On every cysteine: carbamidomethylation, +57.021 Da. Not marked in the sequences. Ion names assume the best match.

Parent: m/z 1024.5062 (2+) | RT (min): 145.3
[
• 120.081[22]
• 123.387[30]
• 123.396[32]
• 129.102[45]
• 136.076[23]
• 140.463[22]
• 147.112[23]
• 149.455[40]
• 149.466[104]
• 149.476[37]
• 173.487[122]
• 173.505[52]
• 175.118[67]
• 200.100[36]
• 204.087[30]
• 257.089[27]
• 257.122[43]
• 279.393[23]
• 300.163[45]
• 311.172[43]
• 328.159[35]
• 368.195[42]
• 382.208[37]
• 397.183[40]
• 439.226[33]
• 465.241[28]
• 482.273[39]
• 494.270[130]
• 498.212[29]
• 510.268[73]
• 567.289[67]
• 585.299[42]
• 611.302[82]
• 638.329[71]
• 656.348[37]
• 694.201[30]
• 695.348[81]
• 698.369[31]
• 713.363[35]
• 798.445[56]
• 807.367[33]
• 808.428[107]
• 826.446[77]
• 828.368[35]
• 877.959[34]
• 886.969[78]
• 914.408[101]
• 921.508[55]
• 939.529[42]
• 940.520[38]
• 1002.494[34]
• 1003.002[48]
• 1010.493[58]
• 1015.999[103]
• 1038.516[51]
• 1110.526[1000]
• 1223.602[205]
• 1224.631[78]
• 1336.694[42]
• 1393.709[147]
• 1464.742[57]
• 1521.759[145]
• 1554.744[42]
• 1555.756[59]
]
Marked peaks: nothing assigned
Putative IDs: unassigned
Measured neutral mass: 2046.998 Da

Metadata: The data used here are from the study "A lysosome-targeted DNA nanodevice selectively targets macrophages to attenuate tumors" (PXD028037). In terms of species, the sample is from Mus musculus. The digesting enzyme was trypsin. Which instrument and fragmentation? Orbitrap Fusion Lumos and HCD.